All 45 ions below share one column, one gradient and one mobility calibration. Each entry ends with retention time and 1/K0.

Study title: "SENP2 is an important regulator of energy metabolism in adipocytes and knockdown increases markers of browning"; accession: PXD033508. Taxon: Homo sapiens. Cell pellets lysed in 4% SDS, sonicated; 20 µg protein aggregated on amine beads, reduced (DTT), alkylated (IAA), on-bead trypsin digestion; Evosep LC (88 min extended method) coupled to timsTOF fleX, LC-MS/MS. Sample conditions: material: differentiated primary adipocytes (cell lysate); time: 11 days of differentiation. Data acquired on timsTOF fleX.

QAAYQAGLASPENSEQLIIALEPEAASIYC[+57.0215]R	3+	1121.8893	78.4	1.227
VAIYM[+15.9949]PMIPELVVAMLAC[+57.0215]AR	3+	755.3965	81.1	1.007
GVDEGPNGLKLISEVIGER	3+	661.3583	67.9	0.841
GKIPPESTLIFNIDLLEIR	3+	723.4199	78.6	0.883
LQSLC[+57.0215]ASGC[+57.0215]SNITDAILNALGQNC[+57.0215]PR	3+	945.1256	79.1	1.146
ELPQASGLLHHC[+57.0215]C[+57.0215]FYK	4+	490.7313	31.2	0.778
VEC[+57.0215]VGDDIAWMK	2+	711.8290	42.1	0.977
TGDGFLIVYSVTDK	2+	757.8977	54.7	0.998
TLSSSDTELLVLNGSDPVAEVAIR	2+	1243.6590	64.4	1.284
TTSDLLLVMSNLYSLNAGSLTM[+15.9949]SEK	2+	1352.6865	80.1	1.358
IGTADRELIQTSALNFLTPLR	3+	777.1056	70.0	0.884
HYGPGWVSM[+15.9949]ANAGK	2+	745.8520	14.0	0.988
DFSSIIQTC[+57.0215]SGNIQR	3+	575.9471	43.2	0.839
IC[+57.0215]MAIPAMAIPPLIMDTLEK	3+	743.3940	80.7	1.047
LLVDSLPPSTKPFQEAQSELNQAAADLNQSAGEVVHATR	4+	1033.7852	78.5	1.110
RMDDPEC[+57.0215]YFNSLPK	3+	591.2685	43.2	0.871
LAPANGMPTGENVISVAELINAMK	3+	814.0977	79.7	1.063
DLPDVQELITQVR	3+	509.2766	68.0	0.804
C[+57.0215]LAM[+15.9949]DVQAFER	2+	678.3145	33.6	0.944
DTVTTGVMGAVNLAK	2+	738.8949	41.8	1.066
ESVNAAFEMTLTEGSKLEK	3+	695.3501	50.4	0.955
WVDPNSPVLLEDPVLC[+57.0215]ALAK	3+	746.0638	79.0	0.965
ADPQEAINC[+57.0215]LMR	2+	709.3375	42.9	0.936
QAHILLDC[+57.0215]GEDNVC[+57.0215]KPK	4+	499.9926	14.8	0.824
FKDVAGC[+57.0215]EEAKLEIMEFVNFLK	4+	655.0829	79.3	0.913
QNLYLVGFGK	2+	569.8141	43.3	0.889
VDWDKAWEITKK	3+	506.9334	34.8	0.745
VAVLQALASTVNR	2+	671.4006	53.3	0.941
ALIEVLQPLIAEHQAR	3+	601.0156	58.6	0.794
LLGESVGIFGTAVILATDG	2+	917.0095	80.9	1.139
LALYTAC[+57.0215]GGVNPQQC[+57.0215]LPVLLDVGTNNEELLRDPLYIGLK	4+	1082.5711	79.4	1.188
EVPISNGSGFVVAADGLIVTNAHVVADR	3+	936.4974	66.4	1.129
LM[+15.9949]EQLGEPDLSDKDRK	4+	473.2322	11.8	0.725
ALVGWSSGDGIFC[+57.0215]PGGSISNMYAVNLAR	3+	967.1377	76.1	1.074
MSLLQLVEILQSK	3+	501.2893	80.4	0.780
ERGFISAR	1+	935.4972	16.3	1.281
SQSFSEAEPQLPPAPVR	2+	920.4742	31.5	1.065
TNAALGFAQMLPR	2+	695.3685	54.5	0.968
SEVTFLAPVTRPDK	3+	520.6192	30.7	0.812
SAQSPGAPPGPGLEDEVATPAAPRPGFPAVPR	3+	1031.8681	40.5	1.071
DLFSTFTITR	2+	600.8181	60.7	0.863
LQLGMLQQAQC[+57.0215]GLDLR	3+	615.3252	55.9	0.844
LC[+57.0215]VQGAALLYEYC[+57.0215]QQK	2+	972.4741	50.1	1.132
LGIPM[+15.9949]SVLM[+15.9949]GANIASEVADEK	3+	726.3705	60.8	0.942
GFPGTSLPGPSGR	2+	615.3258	26.8	0.892